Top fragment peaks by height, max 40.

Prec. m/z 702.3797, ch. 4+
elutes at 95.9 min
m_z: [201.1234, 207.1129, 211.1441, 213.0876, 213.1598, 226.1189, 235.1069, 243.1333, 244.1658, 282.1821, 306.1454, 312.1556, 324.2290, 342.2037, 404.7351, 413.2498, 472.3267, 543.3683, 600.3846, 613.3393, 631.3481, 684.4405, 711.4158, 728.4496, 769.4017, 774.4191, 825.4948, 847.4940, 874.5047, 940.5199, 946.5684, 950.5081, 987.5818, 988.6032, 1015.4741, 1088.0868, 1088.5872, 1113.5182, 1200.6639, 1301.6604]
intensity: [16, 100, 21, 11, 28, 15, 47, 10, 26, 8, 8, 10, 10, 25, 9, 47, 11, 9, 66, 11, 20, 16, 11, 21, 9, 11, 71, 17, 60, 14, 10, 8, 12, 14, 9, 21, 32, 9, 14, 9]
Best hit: VLEVTEEFGVHLAELTVDPQGALAIR [0.90]
Modifications: none
Precursor error: -0.6 ppm
Explained intensity: 37%
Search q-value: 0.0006
Organism: Homo sapiens
Identified fragments: 472.3267 y4, 543.3683 y5, 600.3846 y6, 728.4496 y7, 825.4948 y8, 413.2498 y8++, 940.5199 y9, 213.1598 b2, 342.2037 b3, 711.4158 y7-NH3, 404.7351 y8-NH3++, 312.1556 int VDP

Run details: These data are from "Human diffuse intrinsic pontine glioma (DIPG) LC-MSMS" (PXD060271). Source organism: Homo sapiens. Experimental condition: material: cells; extract: anti-Flag immunoprecipitation. The proteins underwent trypsin digestion. The instrument in this experiment was Q Exactive HF; ions were fragmented by HCD.